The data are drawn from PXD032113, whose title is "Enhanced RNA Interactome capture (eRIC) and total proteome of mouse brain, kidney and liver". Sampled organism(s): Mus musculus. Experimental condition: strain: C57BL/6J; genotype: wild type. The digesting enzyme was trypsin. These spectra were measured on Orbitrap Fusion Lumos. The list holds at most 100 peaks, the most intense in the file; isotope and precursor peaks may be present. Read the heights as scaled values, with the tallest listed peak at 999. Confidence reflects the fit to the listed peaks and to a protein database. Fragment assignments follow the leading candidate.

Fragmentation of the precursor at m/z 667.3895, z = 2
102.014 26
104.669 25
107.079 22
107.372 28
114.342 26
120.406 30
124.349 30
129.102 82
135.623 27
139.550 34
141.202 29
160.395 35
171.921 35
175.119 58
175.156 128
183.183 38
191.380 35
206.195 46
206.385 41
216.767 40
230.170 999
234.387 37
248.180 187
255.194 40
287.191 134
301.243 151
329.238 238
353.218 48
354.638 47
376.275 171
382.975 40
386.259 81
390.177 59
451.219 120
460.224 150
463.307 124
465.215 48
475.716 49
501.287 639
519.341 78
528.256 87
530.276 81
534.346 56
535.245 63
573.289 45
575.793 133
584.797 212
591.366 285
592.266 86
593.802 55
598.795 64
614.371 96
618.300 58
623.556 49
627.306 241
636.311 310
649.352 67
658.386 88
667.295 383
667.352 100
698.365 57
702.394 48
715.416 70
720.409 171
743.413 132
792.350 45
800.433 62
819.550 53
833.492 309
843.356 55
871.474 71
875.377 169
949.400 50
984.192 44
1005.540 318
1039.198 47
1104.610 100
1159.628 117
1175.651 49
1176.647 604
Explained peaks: 376.275 [y1 +K(+229.16)] | 463.307 [y2 +S] | 534.346 [y3 +A] | 591.366 [y4 +G] | 720.409 [y5 +E] | 833.492 [y6 +I] | 1005.540 [y8 +GD] | 329.238 [b1 +(+229.16)-V] | 386.259 [b2 +G] | 501.287 [b3 +D] | 614.371 [b4 +I] | 743.413 [b5 +E] | 800.433 [b6 +G] | 871.474 [b7 +A] | 702.394 [y5-H2O] | 301.243 [a1] | 715.416 [a5] | 658.386 [parent-H2O^2] | 230.170 [tag ion]
Leading candidate: (+229.16)-VGDIEGASK(+229.16) - secure, 99%
Mods: a TMT 6/10/11-plex tag on the N-terminus and a TMT 6/10/11-plex tag on K9; Formula: C52[13C]8H102N12[15N]2O19; Calculated mass: 1332.7655 Da; Intensity explained: 44%; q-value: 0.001; Species: Mus musculus; Neutral mass: 1332.764 Da; Order not fixed by the main ion series: none